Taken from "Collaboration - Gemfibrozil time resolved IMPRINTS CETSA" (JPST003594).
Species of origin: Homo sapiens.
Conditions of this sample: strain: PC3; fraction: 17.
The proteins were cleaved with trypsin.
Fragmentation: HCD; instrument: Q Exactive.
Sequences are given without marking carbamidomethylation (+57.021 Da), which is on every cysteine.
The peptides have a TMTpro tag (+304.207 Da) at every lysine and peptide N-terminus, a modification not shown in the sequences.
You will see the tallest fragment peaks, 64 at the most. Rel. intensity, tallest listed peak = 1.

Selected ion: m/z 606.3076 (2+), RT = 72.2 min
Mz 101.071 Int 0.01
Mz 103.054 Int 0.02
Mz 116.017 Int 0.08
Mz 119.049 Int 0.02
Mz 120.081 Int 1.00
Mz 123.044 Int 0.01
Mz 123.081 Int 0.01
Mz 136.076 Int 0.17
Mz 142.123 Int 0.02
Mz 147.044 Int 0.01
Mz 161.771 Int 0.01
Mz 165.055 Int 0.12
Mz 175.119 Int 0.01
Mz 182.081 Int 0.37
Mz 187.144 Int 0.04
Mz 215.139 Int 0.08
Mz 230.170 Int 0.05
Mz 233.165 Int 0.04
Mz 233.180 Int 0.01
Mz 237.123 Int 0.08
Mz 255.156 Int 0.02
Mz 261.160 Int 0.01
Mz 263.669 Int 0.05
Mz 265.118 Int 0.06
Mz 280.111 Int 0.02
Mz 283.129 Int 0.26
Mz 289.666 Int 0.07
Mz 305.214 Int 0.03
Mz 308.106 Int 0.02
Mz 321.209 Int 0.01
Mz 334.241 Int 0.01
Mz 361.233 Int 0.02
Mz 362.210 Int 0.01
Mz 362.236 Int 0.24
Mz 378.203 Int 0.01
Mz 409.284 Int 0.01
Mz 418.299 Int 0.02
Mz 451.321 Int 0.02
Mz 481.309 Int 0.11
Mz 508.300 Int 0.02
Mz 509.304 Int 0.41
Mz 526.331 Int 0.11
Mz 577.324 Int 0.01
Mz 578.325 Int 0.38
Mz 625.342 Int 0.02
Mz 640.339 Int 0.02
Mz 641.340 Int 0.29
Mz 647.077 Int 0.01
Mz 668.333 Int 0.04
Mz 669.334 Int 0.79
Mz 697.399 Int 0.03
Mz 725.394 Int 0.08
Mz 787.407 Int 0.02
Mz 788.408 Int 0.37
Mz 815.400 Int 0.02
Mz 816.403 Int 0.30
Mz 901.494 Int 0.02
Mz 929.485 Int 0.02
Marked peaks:
mz,ion
120.081,F immonium
136.076,Y immonium
182.081,y1
187.144,internal-IT-CO
215.139,internal-IT
233.165,internal-FI-CO
261.160,internal-FI
265.118,y2-H2O
280.111,internal-FC-CO
283.129,y2
305.214,intact tag
308.106,internal-FC
334.241,a1
362.236,b1
378.203,y3-H2O
481.309,a2
509.304,b2
641.340,a3
669.334,b3
788.408,a4
816.403,b4
901.494,a5
929.485,b5
Putative peptide: GFCFITY
Estimated confidence: 98%
Precursor error: -0.9 ppm; Intensity explained: 76%; Bonds covered: 6 of 6; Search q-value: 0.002; Protein: Heterogeneous nuclear ribonucleoprotein D-like (HNRNPDL, O14979); Residues: 275-281; Precursor neutral mass: 1210.601 Da; Peptide ends: one end was not made by the enzyme; Stretches of unproven order: none